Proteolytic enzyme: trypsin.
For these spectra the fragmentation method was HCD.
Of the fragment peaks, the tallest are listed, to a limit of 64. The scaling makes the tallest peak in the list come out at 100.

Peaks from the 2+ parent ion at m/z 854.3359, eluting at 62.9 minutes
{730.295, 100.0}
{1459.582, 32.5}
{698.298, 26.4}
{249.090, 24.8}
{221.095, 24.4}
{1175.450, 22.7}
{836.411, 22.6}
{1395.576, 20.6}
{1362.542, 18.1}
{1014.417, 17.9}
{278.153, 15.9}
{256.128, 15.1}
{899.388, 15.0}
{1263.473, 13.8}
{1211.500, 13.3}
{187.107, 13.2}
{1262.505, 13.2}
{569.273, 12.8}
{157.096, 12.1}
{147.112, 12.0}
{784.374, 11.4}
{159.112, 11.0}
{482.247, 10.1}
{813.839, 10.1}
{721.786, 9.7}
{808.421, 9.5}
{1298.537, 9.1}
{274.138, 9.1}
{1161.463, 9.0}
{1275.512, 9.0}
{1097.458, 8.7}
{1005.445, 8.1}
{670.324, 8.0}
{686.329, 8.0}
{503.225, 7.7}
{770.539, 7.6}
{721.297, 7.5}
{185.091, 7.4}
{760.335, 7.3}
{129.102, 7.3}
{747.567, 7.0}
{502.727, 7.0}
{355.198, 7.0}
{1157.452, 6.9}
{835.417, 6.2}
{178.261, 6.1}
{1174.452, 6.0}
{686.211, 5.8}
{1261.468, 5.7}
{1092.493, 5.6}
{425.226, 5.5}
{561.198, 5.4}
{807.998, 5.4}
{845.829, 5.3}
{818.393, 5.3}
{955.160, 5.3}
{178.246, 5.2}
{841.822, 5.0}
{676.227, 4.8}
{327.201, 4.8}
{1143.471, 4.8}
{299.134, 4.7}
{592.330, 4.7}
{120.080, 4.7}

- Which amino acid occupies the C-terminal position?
  That is lysine (K).

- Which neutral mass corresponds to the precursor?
  It comes to 1706.657 Da, via (m/z − 1.00728) × 2.

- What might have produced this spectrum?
  M[+15.9949]TPSNM[+15.9949]DDNTSGFMK
How sure: firm, 99%
Other contenders: none close

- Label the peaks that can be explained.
  120.080: immonium F
129.102: y1-H2O
147.112: y1
185.091: b2-CH4SO
221.095: a2
249.090: b2
278.153: y2
299.134: internal PSN
425.226: y3
482.247: y4
561.198: internal PSNM[+15.9949]D
569.273: y5
670.324: y6
676.227: internal PSNM[+15.9949]DD
698.298: y13-CH4SO++
721.297: y13-H2O++
721.786: y13-NH3++
730.295: y13++
784.374: y7
845.829: prec-NH3++
899.388: y8
1014.417: y9
1097.458: y10-CH4SO
1161.463: y10
1211.500: y11-CH4SO
1275.512: y11
1298.537: y12-CH4SO
1362.542: y12
1395.576: y13-CH4SO
1459.582: y13

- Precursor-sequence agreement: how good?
  We calculate m/z 854.3366, so the error is -0.8 ppm.

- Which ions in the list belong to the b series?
  b2.